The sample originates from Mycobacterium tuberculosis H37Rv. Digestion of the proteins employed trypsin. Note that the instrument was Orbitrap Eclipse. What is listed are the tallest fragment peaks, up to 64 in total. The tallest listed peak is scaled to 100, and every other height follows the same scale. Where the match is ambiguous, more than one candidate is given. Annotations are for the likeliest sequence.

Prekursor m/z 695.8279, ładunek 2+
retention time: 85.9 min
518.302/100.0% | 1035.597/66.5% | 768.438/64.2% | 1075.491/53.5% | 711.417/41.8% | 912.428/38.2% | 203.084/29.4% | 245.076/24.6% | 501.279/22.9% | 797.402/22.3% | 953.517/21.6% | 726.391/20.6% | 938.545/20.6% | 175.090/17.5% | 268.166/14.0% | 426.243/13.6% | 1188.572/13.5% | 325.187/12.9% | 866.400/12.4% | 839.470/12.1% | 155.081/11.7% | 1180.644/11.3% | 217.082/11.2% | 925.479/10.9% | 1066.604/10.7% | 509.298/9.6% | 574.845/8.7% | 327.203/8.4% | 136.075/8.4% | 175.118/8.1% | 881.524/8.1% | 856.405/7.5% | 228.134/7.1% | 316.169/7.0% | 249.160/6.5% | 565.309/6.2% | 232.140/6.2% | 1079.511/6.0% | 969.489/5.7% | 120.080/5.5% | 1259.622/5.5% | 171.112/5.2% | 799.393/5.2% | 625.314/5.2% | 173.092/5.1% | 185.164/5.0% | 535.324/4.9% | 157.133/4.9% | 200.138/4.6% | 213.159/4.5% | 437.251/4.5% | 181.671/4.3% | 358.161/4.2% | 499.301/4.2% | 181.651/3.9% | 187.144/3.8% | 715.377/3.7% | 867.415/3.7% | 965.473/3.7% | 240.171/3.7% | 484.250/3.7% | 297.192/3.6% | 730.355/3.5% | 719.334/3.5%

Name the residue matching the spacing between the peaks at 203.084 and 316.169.
A residue mass of 113.084, that of leucine or isoleucine (L/I), matches the observed gap of 113.085.

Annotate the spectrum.
Y immonium: 136.075
a2: 175.090
y1: 175.118
b2: 203.084
b3: 316.169
y3: 437.251
y4: 565.309
y6: 797.402
y7: 912.428
y8: 1075.491
y9: 1188.572
y10: 1259.622

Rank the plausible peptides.
MAIYDTMQYVR
Chance of being right: 99%

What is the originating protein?
ATP-dependent Clp protease proteolytic subunit 2 (clpP2, P9WPC3), residues 87 to 97.

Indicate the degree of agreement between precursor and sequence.
-0.6 ppm, based on a calculated m/z of 695.8283.

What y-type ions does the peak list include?
y1, y3, y4, y6, y7, y8, y9 and y10.